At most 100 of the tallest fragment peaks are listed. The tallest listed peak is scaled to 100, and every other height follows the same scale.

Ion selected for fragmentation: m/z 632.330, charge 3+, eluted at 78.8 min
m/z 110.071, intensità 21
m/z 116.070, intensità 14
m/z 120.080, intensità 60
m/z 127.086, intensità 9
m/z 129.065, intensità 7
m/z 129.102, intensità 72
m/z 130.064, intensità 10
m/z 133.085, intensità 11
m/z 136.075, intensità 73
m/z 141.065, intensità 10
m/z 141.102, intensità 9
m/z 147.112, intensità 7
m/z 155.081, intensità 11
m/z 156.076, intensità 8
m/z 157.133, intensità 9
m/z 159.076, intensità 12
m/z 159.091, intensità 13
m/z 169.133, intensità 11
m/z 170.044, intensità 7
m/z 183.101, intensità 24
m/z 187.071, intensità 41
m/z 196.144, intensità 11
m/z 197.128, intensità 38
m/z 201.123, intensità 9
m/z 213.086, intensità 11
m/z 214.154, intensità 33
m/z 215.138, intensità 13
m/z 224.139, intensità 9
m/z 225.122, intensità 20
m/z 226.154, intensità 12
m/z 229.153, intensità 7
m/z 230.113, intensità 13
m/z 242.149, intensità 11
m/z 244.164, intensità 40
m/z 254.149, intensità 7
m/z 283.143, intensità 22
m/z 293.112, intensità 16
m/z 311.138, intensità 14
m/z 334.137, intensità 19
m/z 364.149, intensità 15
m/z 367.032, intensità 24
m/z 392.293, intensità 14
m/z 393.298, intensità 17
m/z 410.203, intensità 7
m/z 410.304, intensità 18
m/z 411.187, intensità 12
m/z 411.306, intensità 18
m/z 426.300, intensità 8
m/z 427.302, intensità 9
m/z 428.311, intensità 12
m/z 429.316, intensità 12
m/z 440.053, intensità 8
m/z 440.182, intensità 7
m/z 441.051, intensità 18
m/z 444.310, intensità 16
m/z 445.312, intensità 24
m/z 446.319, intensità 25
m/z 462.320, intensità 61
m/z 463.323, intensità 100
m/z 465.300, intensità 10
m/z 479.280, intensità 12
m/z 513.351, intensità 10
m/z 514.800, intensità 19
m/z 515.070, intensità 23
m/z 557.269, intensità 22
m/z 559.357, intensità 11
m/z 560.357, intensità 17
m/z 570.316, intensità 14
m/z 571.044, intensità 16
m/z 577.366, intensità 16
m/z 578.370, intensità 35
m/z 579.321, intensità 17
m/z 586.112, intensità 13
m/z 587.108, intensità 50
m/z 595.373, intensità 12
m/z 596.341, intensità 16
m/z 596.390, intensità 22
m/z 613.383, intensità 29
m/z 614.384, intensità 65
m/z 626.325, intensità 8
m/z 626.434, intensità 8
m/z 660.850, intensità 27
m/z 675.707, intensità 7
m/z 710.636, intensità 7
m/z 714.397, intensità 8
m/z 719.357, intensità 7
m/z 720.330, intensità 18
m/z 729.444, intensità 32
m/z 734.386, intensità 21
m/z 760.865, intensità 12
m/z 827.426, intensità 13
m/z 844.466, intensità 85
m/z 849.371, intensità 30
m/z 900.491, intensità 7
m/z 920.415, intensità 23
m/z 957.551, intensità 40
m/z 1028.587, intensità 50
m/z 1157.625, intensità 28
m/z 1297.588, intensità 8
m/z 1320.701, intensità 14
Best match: QLGEFYEALDCLRIPK - confident, 99%
Modifications: none
Elemental formula: C86H135N21O25S
Monoisotopic mass: 1893.9659 Da
Explained intensity: 44%
Source protein: Alpha-1-acid glycoprotein 1 (ORM1, P02763)
Residues: 155-170
Neutral mass: 1893.968 Da
Residues whose order the peaks leave open: Q1-L2, G3-E4, R13-I14
Assignments: 147.112 (y1) | 244.164 (y2) | 513.351 (y4) | 626.434 (y5) | 729.444 (y6) | 844.466 (y7) | 957.551 (y8) | 479.280 (y8^2) | 1028.587 (y9) | 514.800 (y9^2) | 1157.625 (y10) | 579.321 (y10^2) | 1320.701 (y11) | 660.850 (y11^2) | 734.386 (y12^2) | 827.426 (y14^2) | 242.149 (b2) | 129.102 (y1-H2O) | 226.154 (y2-H2O) | 570.316 (y10-H2O^2) | 224.139 (b2-H2O) | 225.122 (b2-NH3) | 410.203 (b4-H2O) | 411.187 (b4-NH3) | 557.269 (b5-H2O) | 720.330 (b6-H2O) | 849.371 (b7-H2O) | 920.415 (b8-H2O) | 760.865 (b13-H2O^2) | 214.154 (a2) | 626.325 (parent-H2O^3) | 334.137 (internal GEF) | 364.149 (internal YEA) | 440.182 (internal EFY) | 120.080 (Imm-F) | 136.075 (Imm-Y)

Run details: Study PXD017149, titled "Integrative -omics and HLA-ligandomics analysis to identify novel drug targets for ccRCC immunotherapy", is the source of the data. The origin of the sample is Homo sapiens. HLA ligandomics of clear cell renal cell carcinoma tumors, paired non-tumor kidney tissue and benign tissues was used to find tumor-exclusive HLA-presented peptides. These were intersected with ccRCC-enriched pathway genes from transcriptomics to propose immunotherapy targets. The sample: material: tumor tissue; clinical group: clear cell renal cell carcinoma; extract: HLA class II peptides (Tü39 and L243 immunoprecipitation). The peptides went into the measurement without being digested by a protease. Fragment spectra were generated by HCD and measured on LTQ Orbitrap.